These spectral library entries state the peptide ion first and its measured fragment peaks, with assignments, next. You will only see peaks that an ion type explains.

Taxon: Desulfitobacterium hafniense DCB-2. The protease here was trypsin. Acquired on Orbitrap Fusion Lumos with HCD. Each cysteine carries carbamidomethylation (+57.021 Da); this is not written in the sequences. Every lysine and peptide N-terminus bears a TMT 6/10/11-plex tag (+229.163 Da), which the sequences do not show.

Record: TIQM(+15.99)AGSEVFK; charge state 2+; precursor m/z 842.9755
120.08   77 <Imm-F>, 230.17   1000 <tag ion>, 303.22   275 <a1>, 331.22   507 <b1>, 376.28   478 <y1>,
416.31   368 <a2>, 444.30   446 <b2>, 523.35   295 <y2>, 544.37   112 <a3>, 572.36   334 <b3>,
622.42   235 <y3>, 726.44   150 <b5-CH4SO>, 751.46   111 <y4>, 810.98   695 <precursor-CH4SO²⁺>, 870.50   105 <b7-CH4SO>,
895.51   131 <y6>, 966.55   256 <y7>, 999.53   275 <b8-CH4SO>, 1049.59   237 <y8-CH4SO>, 1098.60   188 <b9-CH4SO>,
1177.65   257 <y9-CH4SO>, 1290.73   148 <y10-CH4SO>
How sure: near certain, 99%

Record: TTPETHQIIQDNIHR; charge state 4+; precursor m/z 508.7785
101.07   82 <Imm-Q>, 110.07   418 <Imm-H>, 156.59   52 <y2²⁺>, 158.09   39 <y1-NH3>, 175.12   315 <y1>,
213.14   34 <y3²⁺>, 214.16   76 <int(QI-CO)>, 230.17   40 <tag ion>, 239.12   59 <int(TH)>, 242.15   53 <int(QI)>,
244.09   30 <int(QD)>, 266.13   77 <int(HQ)>, 294.17   43 <y2-H2O>, 295.15   83 <y2-NH3>, 312.18   412 <y2>,
331.22   84 <b1>, 367.18   68 <int(THQ)>, 404.27   32 <a2>, 414.26   35 <b2-H2O>, 425.27   165 <y3>,
432.27   286 <b2>, 439.74   78 <b6-H2O²⁺>, 448.74   245 <b6²⁺>, 480.26   29 <int(THQI)>, 503.77   74 <b7-H2O²⁺>,
512.77   1000 <b7²⁺>, 522.28   44 <y4-NH3>, 539.31   210 <y4>, 560.31   36 <b8-H2O²⁺>, 569.31   363 <b8²⁺>,
625.86   81 <b9²⁺>, 630.37   82 <a4>, 637.31   47 <y5-NH3>, 654.34   213 <y5>, 658.37   313 <b4>,
731.42   75 <a5>, 741.40   116 <b5-H2O>, 747.40   36 <b11²⁺>, 747.90   49 <b11²⁺ 13C>, 759.41   372 <b5>,
765.37   145 <y6-NH3>, 782.40   153 <y6>, 868.48   36 <a6>, 878.46   46 <b6-H2O>, 895.48   86 <y7>,
896.48   181 <b6>, 1008.57   29 <y8>
How sure: near certain, 99%

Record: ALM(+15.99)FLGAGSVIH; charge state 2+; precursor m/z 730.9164
110.07   309 <Imm-H>, 120.08   48 <Imm-F>, 156.08   1000 <y1>, 230.17   106 <tag ion>, 251.15   77 <y2-H2O>,
269.16   297 <y2>, 301.21   219 <b1>, 386.30   78 <a2>, 414.30   107 <b2>, 497.33   185 <b3-CH4SO>,
561.33   172 <b3>, 644.40   169 <b4-CH4SO>, 708.40   283 <b4>, 757.49   172 <b5-CH4SO>, 814.51   171 <b6-CH4SO>,
878.51   131 <b6>, 885.54   162 <b7-CH4SO>, 942.56   123 <b8-CH4SO>, 1006.56   98 <b8>, 1029.60   270 <b9-CH4SO>,
1075.60   119 <b9-H2O>
How sure: near certain, 99%

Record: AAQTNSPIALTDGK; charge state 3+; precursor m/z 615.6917
230.17   1000 <tag ion>, 282.18   88 <int(PIA)>, 301.21   69 <b1>, 372.25   154 <b2>, 376.28   426 <y1>,
433.30   589 <y2>, 500.31   316 <b3>, 548.33   344 <y3>, 601.35   159 <b4>, 649.38   377 <y4>,
715.40   280 <b5>, 762.46   164 <y5>, 774.44   116 <a6>, 784.42   290 <b6-H2O>, 802.43   409 <b6>,
833.50   127 <y6>, 1083.60   61 <b9>
How sure: near certain, 99%